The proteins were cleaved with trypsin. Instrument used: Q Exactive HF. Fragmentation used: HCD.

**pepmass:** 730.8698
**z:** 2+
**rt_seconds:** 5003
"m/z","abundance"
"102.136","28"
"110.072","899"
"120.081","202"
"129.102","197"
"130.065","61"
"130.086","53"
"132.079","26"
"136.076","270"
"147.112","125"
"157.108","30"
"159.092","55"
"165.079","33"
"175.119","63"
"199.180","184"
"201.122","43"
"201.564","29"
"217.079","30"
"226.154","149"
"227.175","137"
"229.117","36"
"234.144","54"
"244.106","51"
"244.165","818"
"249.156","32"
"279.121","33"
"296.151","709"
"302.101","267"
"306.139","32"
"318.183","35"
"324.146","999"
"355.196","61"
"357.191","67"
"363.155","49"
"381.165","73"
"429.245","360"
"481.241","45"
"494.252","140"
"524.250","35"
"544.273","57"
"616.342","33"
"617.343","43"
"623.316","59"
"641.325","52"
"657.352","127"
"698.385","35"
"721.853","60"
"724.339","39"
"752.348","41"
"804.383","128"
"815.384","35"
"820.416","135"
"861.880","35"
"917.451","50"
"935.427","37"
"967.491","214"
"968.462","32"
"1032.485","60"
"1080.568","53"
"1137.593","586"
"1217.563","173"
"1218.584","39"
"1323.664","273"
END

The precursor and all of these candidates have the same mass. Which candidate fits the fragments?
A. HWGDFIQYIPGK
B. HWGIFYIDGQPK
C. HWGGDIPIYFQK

Answer: B
b and y ions matched in the spectrum: 6 for A, 18 for B and 7 for C.

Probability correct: 0.99
Peaks accounted for:
y1+ +K	147.112
y2+ +P	244.165
y4+ +GQ	429.245
y5+ +D	544.273
y6+ +I	657.352
y7+ +Y	820.416
y8+ +F	967.491
y9+ +I	1080.568
y10+ +G	1137.593
y11+ +W	1323.664
b2+ +HW	324.146
b3+ +G	381.165
b4+ +I	494.252
b5+ +F	641.325
b6+ +Y	804.383
b7+ +I	917.451
b8+ +D	1032.485
b10+ +GQ	1217.563
y1-H2O+	129.102
y1-NH3+	130.086
y2-H2O+	226.154
y3-NH3+	355.196
b2-H2O+	306.139
b3-H2O+	363.155
b5-H2O+	623.316
a2+	296.151
parent-H2O++	721.853
internal-ID-CO	201.122
internal-ID	229.117
internal-WG	244.106
internal-GIF	318.183
internal-WGI	357.191
internal-GIFY	481.241
immonium H	110.072
immonium F	120.081
immonium Y	136.076
immonium W	159.092